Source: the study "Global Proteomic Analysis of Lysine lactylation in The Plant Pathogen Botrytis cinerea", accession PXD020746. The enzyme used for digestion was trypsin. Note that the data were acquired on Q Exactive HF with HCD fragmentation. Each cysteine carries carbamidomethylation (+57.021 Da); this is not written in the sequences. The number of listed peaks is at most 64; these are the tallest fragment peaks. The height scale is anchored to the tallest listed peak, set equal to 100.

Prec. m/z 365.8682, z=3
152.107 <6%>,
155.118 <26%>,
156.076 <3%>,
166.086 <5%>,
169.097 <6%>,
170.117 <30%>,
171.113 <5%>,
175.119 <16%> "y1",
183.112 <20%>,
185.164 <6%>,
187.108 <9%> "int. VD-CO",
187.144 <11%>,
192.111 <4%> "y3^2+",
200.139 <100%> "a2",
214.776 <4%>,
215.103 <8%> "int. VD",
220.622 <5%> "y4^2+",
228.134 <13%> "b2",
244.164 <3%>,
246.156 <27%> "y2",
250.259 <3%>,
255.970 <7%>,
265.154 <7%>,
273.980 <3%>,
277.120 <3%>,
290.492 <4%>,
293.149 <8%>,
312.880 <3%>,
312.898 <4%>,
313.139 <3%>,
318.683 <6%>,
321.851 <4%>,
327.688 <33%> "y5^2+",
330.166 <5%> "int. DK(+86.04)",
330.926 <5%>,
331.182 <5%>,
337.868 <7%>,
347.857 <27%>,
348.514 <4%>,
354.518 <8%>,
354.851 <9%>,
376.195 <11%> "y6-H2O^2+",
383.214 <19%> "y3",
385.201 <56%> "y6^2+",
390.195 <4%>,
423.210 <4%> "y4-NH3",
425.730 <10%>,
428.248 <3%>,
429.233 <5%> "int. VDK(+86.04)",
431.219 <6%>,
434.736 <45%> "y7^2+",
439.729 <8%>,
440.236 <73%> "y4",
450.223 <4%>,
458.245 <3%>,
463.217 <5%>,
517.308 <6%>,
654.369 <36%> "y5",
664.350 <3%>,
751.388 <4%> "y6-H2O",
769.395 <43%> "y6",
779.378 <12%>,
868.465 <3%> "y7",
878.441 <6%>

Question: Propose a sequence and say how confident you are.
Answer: NIVDK(+86.04)GHAR
Confidence in the match: highly likely
Lower-ranked matches: n/a

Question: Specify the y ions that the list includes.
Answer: y1, y2, y3, y4, y5, y6 and y7.

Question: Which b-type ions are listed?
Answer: b2.